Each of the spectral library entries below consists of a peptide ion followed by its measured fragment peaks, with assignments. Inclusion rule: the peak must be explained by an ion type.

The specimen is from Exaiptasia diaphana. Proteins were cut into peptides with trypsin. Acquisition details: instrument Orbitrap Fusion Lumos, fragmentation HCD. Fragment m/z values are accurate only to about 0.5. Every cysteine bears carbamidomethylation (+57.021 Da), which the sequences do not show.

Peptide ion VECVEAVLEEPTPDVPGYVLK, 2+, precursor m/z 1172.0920
676.46|100.0 "y(6)";
1185.71|57.6 "y(11)";
1186.69|37.0 "y(11) isotope";
389.23|34.7 "b(3)";
987.61|33.4 "y(9)";
677.42|30.8 "y(6) isotope";
688.36|29.1 "b(6)";
775.53|21.9 "y(7)";
988.59|17.1 "y(9) isotope";
589.33|15.4 "a(5)";
460.22|14.3 "a(4)";
1314.80|13.6 "y(12)";
787.44|12.6 "b(7)";
776.47|11.1 "y(7) isotope";
260.20|10.9 "y(2)";
1315.78|10.0 "y(12) isotope";
488.27|10.0 "b(4)";
371.19|9.9 "b(3)-H2O";
229.17|9.9 "b(2)";
689.36|9.3 "b(6) isotope";
1556.94|8.7 "y(14)";
1296.73|8.7 "y(12)-H2O";
658.41|8.6 "y(6)-H2O";
660.35|8.4 "a(6)";
129.16|8.1 "y(1)-H2O";
617.33|7.7 "b(5)";
670.37|7.2 "b(6)-H2O";
1557.93|7.0 "y(14) isotope";
390.13|6.9 "b(3) isotope";
1443.79|6.9 "y(13)";
522.36|6.7 "y(4)";
359.32|6.5 "y(3)";
759.43|6.2 "a(7)"
Confidence: 99%